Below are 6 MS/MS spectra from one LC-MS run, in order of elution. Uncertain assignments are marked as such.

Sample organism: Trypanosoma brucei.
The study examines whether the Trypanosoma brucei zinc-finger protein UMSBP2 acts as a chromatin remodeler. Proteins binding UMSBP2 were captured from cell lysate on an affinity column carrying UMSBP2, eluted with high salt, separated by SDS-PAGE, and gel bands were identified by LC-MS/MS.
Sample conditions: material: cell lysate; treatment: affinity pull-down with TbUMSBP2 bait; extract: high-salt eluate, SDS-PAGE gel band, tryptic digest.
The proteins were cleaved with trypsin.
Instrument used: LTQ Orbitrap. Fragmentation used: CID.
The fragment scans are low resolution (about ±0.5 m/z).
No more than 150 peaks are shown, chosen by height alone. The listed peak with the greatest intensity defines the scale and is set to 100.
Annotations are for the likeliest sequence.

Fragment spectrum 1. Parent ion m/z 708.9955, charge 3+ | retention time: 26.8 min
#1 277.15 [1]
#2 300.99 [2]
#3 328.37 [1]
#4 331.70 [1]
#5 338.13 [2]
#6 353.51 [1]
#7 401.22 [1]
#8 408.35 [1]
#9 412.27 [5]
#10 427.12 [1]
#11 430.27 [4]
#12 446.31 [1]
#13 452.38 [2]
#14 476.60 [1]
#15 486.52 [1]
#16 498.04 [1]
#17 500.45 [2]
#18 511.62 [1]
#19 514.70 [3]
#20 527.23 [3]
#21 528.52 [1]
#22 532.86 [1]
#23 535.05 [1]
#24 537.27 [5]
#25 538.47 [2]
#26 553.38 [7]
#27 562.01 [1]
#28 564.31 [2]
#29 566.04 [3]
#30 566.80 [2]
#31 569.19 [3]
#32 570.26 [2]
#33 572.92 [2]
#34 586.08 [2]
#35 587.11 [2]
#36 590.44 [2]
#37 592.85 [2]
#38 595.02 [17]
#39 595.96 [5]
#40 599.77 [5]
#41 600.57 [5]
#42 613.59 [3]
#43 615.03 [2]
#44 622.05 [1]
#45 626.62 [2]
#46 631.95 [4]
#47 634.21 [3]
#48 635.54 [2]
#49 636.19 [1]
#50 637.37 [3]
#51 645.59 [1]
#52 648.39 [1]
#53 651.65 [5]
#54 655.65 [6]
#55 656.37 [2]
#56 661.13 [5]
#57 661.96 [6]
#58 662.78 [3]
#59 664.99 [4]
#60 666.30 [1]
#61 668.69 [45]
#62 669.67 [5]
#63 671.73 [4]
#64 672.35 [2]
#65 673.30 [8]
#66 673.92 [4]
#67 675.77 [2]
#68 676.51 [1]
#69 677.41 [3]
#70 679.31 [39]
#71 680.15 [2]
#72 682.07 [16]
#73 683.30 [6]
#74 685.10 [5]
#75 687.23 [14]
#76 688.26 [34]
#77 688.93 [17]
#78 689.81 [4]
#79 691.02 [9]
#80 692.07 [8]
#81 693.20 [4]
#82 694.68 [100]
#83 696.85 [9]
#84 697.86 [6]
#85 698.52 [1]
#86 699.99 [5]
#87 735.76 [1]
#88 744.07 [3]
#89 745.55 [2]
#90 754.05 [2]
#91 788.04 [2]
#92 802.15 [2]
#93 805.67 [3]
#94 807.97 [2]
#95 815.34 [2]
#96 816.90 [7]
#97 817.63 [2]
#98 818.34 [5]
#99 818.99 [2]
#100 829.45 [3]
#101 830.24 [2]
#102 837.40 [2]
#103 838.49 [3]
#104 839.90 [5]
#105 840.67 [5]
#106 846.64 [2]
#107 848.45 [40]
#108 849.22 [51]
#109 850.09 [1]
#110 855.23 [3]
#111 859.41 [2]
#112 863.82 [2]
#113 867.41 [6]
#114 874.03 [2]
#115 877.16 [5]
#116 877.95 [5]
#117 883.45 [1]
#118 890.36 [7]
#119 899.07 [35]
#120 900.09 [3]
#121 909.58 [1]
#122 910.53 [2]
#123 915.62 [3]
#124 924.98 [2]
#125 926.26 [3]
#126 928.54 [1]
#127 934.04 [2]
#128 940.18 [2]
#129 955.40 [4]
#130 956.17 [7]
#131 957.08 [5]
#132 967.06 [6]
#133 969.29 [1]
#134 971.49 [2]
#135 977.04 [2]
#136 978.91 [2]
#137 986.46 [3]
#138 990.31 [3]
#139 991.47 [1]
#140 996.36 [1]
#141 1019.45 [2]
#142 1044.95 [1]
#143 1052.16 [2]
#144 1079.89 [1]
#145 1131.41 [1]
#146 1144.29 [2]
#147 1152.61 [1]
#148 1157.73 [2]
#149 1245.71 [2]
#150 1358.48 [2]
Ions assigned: -
First choice: unidentified
Observed mass: 2123.965 Da

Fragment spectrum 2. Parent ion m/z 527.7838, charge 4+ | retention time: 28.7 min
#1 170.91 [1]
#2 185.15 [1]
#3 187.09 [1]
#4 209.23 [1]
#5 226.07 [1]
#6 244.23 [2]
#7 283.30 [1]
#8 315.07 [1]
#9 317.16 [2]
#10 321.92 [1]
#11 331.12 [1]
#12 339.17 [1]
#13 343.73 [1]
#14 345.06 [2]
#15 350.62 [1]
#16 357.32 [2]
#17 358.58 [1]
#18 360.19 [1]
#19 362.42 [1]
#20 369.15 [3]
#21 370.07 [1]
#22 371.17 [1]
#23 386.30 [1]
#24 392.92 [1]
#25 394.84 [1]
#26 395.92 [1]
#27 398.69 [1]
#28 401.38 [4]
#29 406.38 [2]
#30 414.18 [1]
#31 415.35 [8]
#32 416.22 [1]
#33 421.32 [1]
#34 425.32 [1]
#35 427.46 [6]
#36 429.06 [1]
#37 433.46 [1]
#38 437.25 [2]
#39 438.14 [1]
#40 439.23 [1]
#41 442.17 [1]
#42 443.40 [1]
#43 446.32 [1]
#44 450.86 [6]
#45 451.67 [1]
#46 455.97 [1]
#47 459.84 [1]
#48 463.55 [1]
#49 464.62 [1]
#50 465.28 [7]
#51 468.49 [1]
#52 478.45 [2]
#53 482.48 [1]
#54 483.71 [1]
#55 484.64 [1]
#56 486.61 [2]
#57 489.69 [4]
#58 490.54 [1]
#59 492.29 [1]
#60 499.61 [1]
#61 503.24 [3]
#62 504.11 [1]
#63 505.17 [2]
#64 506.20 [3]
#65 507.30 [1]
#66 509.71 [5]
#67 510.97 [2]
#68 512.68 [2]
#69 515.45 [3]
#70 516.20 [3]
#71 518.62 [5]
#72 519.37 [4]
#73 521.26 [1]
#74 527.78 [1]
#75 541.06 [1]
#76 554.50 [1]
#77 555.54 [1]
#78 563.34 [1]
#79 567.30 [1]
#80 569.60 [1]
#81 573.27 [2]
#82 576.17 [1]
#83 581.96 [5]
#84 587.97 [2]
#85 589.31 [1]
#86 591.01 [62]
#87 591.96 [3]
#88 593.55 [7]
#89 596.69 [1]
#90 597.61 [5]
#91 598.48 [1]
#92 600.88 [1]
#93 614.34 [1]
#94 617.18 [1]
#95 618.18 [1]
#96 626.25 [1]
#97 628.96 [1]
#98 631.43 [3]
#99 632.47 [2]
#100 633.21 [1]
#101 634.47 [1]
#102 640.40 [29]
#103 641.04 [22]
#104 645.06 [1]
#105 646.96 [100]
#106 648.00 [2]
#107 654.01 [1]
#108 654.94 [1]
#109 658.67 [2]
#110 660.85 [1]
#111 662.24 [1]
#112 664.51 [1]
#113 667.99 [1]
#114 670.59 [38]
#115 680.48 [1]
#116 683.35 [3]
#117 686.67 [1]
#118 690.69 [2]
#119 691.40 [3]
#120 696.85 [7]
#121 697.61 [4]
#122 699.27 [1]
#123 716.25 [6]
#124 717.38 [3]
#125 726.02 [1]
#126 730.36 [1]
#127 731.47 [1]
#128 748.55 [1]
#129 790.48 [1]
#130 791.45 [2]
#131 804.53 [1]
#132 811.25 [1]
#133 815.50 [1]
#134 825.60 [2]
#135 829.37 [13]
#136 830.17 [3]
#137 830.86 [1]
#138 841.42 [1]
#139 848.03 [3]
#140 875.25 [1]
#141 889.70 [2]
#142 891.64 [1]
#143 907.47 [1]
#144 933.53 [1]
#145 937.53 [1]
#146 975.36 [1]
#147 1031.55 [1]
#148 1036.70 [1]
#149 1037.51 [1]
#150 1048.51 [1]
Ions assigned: -
First choice: not identified
Observed mass: 2107.106 Da

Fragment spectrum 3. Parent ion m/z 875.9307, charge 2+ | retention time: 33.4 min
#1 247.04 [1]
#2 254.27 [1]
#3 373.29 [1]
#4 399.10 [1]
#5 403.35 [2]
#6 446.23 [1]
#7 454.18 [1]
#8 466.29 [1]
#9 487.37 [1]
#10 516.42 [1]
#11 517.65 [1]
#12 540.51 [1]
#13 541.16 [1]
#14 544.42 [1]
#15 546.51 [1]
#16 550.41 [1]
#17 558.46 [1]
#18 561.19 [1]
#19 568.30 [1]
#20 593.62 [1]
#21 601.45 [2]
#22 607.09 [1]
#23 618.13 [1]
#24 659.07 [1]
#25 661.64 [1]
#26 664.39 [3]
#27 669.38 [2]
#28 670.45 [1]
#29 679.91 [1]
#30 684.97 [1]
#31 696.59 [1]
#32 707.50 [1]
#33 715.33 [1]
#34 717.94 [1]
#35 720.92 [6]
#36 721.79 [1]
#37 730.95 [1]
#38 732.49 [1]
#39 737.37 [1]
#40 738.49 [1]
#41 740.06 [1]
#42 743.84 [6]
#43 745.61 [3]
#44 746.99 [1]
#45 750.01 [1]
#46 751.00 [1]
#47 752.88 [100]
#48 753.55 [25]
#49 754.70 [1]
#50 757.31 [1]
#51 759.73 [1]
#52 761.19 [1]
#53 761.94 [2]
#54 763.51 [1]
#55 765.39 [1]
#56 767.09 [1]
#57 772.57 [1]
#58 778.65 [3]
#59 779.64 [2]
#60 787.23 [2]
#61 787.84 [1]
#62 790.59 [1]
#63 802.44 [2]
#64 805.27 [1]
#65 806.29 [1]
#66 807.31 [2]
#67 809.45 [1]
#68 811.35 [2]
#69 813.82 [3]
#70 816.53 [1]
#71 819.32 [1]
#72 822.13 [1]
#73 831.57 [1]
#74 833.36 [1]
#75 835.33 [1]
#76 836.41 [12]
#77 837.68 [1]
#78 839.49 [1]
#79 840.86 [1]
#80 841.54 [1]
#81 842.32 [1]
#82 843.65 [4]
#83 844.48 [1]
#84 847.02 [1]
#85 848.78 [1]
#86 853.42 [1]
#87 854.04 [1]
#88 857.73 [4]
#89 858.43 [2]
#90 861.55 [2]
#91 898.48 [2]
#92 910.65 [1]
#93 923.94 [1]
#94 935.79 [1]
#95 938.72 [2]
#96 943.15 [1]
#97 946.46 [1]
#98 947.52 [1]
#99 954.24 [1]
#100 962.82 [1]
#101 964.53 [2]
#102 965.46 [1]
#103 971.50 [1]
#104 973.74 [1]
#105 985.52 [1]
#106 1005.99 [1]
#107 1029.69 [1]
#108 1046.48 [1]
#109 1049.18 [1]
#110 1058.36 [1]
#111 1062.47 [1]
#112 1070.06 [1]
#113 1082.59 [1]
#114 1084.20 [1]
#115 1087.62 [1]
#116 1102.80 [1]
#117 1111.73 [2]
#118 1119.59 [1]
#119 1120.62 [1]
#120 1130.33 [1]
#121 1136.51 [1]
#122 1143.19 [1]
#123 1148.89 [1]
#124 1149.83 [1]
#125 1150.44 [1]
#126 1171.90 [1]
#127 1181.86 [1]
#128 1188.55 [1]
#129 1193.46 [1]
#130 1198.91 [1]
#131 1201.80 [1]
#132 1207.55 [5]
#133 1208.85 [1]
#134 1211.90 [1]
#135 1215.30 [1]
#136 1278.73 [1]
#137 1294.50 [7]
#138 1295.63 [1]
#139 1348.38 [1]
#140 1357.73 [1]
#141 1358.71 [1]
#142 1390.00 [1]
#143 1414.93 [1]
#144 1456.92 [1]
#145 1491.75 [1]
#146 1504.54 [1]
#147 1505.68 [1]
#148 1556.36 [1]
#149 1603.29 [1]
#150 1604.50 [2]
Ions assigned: 601.45 is b6 | 664.39 is y5 | 743.84 is y13-H2O 2+ | 752.88 is y13 2+ | 787.23 is b7 | 802.44 is y14 2+ | 836.41 is y7 | 1207.55 is y10 | 1294.50 is y11 | 1295.63 is y11 iso1
First choice: FVPISGWQGDNM(ox)IE(me)K
Chance of being right: 0.85
Chemical formula: C79H119N19O24S | Intensity explained: 46% | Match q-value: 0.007 | Observed mass: 1749.847 Da

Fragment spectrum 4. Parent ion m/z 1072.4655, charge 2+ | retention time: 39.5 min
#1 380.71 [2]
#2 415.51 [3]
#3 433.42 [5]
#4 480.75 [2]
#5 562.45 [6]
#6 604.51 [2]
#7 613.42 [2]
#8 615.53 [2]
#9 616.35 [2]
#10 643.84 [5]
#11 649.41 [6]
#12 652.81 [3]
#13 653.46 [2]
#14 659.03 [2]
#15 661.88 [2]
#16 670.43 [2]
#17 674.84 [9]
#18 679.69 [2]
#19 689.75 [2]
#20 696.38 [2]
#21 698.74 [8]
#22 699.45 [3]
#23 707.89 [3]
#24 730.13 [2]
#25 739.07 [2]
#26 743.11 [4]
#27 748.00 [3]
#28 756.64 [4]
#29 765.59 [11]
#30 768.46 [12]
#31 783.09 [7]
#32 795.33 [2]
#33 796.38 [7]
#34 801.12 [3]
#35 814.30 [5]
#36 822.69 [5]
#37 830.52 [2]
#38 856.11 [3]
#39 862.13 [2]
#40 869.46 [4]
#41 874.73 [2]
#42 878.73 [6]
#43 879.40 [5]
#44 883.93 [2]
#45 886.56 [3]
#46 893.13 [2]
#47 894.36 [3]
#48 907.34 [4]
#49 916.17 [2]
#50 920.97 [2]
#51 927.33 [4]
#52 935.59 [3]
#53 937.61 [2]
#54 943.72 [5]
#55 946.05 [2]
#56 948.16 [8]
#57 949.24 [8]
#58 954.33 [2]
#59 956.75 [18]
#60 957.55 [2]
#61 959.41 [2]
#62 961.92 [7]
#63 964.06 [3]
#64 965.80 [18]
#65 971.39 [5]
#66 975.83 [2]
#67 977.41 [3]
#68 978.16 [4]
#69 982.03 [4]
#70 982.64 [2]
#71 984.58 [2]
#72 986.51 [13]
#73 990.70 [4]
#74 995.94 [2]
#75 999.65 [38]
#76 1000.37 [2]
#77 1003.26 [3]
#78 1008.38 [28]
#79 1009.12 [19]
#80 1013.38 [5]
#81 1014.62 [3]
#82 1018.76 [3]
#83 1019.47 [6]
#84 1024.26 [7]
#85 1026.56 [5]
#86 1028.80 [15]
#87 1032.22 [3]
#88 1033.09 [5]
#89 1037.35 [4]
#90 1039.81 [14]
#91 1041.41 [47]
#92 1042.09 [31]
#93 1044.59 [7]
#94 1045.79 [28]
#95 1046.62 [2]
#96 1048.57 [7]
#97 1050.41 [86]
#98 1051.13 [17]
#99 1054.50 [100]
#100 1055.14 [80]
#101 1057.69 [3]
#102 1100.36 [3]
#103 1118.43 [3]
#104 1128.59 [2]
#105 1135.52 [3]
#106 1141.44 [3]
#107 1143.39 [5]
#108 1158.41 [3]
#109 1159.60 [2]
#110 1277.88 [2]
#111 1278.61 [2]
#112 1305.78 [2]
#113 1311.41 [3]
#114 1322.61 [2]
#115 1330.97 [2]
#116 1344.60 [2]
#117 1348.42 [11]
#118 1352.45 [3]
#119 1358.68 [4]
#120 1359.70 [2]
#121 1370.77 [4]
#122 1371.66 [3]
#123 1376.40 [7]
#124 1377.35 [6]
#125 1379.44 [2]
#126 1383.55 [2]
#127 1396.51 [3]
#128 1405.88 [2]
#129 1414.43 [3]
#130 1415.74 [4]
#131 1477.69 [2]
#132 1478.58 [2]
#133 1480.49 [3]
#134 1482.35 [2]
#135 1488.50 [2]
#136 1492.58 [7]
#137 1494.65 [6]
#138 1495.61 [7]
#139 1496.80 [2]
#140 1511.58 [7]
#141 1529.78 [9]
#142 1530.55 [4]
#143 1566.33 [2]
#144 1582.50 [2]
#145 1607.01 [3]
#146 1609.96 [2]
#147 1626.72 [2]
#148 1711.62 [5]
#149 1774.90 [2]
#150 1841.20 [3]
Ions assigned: 433.42 is y5 | 562.45 is y6 | 615.53 is b6 | 649.41 is y7 | 765.59 is y14 2+ | 768.46 is b7 | 796.38 is y8 | 956.75 is y18-H2O 2+ | 965.80 is y18 2+ | 986.51 is b9 | 1026.56 is y10-H2O | 1044.59 is y10 | 1348.42 is b12 | 1358.68 is y13-H2O | 1477.69 is b13-H2O | 1495.61 is b13 | 1496.80 is b13 iso1 | 1529.78 is y14
First choice: TIGVEDDAFNTFFSETGAGK + a calcium ion in place of two protons (+37.947 Da) (site open)
Chance of being right: 0.90
Source protein: Tubulin alpha chain (TB927.1.2340, Q4GYY5) | Observed mass: 2142.916 Da

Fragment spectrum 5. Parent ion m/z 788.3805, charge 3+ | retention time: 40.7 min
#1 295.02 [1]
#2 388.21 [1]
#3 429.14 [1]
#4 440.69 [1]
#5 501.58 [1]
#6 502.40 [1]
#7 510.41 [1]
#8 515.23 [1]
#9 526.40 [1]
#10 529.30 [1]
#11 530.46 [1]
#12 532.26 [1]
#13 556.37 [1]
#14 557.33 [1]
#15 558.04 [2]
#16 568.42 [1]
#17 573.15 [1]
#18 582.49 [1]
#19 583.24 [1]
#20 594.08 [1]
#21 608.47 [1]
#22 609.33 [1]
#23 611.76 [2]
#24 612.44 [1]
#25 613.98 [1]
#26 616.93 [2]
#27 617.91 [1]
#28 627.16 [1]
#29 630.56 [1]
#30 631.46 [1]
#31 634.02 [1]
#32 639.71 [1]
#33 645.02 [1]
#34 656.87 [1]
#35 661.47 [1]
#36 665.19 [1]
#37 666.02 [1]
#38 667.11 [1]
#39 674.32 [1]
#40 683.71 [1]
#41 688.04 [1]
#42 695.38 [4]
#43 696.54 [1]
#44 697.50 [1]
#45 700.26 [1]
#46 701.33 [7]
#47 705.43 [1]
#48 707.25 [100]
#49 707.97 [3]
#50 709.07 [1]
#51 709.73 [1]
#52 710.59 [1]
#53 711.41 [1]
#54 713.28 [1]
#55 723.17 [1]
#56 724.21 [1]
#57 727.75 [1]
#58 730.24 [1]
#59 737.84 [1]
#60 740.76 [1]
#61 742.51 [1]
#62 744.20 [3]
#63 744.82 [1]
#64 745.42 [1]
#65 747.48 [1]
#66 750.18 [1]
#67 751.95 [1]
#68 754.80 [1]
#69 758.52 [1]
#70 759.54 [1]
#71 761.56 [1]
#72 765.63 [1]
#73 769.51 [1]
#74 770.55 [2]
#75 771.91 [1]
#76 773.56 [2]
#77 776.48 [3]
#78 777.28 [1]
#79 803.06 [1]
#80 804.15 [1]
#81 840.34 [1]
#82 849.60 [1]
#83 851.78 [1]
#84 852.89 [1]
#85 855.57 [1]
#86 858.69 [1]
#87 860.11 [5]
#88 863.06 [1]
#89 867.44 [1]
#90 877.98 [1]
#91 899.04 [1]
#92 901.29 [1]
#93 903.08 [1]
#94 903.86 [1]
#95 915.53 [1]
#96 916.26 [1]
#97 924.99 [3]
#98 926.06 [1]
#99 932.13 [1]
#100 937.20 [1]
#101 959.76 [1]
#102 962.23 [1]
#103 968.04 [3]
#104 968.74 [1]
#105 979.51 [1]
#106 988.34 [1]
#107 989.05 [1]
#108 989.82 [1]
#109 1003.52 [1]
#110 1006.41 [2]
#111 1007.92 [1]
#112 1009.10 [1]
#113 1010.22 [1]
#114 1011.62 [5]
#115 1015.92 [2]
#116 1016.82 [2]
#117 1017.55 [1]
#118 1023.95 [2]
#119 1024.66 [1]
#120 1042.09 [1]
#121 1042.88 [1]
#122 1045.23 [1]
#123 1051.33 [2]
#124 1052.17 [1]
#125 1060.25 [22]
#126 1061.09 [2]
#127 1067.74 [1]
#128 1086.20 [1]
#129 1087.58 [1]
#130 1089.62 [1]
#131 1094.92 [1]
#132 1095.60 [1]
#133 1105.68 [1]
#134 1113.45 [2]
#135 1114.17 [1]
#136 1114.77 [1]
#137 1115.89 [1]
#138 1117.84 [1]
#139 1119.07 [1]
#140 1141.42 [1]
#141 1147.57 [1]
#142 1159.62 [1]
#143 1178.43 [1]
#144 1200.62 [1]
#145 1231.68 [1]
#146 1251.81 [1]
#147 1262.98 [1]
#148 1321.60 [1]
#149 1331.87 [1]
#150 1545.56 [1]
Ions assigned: -
First choice: not identified
Observed mass: 2362.120 Da

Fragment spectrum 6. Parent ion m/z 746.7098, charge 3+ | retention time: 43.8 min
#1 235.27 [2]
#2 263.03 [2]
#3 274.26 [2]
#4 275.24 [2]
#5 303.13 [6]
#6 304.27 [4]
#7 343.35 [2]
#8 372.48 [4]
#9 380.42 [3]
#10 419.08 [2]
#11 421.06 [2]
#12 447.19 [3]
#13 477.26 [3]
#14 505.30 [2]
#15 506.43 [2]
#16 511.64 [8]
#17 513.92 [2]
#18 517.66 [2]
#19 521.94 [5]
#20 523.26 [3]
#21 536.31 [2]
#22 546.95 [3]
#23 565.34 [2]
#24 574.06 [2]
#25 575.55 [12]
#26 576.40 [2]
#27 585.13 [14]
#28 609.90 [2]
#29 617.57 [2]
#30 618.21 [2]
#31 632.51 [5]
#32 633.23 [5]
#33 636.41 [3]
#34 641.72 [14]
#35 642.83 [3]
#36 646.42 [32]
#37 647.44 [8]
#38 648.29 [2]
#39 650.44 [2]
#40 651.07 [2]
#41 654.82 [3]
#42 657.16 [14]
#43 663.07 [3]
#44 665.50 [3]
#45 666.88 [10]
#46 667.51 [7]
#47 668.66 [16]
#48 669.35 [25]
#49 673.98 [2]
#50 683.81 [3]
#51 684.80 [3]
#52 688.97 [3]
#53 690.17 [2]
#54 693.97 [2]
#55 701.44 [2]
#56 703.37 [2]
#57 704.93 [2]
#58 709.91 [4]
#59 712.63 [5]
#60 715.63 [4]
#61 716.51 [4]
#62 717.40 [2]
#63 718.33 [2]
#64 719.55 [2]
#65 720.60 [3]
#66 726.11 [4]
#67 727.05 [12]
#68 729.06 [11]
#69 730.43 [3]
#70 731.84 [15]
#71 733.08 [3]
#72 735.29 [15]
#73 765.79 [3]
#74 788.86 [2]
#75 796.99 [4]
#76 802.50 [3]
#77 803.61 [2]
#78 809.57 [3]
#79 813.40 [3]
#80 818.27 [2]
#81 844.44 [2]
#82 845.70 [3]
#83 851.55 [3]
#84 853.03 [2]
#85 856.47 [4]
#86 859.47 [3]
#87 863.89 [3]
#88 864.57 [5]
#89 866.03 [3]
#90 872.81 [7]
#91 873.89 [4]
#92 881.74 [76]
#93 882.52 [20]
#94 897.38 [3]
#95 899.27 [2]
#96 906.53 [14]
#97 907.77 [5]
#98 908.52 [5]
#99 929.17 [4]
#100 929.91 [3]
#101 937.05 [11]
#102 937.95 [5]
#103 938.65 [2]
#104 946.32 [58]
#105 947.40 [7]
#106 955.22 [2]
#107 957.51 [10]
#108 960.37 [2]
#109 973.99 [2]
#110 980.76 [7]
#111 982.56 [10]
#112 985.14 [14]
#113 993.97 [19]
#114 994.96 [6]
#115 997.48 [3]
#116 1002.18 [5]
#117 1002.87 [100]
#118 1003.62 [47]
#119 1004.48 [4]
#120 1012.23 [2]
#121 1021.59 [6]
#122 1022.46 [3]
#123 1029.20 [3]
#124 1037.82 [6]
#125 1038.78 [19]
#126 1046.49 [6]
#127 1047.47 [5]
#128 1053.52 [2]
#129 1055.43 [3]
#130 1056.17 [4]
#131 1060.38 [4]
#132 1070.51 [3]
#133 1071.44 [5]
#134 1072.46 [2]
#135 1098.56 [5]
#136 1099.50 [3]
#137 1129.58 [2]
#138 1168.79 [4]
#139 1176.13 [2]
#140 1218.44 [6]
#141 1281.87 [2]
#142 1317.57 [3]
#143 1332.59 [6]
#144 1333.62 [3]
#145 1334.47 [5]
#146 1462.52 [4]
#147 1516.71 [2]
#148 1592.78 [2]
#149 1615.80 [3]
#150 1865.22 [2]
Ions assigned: 235.27 is b2 | 275.24 is y2 | 477.26 is b4 | 511.64 is y9 2+ | 575.55 is y5 | 576.40 is y5 iso1 | 585.13 is y10 2+ | 641.72 is y11 2+ | 646.42 is y6 | 647.44 is y6 iso1 | 666.88 is b12 2+ | 709.91 is y12 2+ | 881.74 is y16 2+ | 906.53 is y8 | 937.05 is y17-H2O 2+ | 946.32 is y17 2+ | 957.51 is b9 | 982.56 is b18 2+ | 993.97 is y18-H2O 2+ or y18-NH3 2+ | 1002.87 is y18 2+ | 1021.59 is y9 | 1022.46 is y9 iso1 | 1070.51 is b10 | 1168.79 is y10 | 1281.87 is y11 | 1332.59 is b12 | 1333.62 is b12 iso1 | 1592.78 is b14
First choice: YALEGNATDLFDFIASNVKK, carrying a sodium ion in place of a proton (+21.982 Da) at an undetermined site
Chance of being right: 0.90
Source protein: Phosphotransferase (Tb10.70.5800, Q38C41) | Observed mass: 2237.108 Da